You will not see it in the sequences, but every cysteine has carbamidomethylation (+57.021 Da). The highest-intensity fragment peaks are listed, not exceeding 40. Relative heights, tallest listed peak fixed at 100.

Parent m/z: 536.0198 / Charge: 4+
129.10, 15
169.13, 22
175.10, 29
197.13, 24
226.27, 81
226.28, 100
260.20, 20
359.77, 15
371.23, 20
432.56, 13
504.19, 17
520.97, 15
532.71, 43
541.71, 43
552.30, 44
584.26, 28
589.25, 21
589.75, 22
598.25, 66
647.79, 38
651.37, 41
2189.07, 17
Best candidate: ESFEHEEHGLVPVVYELK 0.90
Mods: none
Chemical formula: C98H145N23O31
Share of listed intensity explained: 59%
Organism: Chlamydomonas reinhardtii
Measured neutral mass: 2140.050 Da
Assignments: [(129.10, "y1-H2O"), (169.13, "int. VP-CO"), (197.13, "int. VP"), (260.20, "y2"), (371.23, "y3-H2O"), (504.19, "b8-H2O 2+"), (532.71, "b9-H2O 2+"), (541.71, "b9 2+"), (552.30, "y4"), (589.25, "b10-H2O 2+"), (589.75, "b10-H2O 2+ isotope"), (598.25, "b10 2+"), (647.79, "b11 2+"), (651.37, "y5")]

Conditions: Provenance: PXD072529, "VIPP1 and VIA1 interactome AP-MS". Organisms in this study: Synechocystis sp. PCC 6803 and Chlamydomonas reinhardtii. Digestion: trypsin. Fragmentation by HCD.